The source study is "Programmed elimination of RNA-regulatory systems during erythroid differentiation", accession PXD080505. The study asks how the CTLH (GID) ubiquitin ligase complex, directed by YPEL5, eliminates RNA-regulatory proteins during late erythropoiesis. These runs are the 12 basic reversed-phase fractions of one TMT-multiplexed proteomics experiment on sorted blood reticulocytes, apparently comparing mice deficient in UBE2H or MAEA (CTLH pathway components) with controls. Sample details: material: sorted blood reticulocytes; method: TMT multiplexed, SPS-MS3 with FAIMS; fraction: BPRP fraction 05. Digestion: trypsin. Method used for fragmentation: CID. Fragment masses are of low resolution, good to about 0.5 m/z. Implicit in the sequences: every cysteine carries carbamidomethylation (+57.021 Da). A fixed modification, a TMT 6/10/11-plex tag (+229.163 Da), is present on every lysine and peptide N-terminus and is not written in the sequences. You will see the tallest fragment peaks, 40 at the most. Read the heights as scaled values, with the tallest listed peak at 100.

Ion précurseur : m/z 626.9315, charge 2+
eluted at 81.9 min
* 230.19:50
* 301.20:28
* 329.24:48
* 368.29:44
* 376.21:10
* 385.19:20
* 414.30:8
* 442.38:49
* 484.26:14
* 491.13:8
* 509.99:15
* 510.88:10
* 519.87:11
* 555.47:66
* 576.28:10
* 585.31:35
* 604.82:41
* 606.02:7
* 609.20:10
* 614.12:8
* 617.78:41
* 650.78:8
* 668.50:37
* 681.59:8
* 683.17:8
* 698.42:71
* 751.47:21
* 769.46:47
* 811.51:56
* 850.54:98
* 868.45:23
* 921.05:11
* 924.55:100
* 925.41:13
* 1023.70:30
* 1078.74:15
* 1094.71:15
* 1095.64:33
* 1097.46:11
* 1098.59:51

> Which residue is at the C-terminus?
R (arginine).

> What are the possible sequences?
VLILTVPLR (0.99)

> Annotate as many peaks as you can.
301.20 → a1
329.24 → b1
385.19 → y3
414.30 → a2
442.38 → b2
484.26 → y4
555.47 → b3
585.31 → y5
617.78 → parent-H2O++
668.50 → b4
698.42 → y6
751.47 → b5-H2O
769.46 → b5
811.51 → y7
850.54 → b6-H2O
868.45 → b6
924.55 → y8
925.41 → y8 isotope
1078.74 → b8

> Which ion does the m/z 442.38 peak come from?
m/z 442.38 = b2; the first 2 residues (VL), charge 1+.

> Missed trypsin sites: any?
No missed cleavages.

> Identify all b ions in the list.
b1, b2, b3, b4, b5, b6 and b8.

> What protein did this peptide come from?
Band 3 anion transport protein (SLC4A1, P02730, Homo sapiens), residues 862 to 870; the same sequence is also encoded elsewhere (other genes: 1).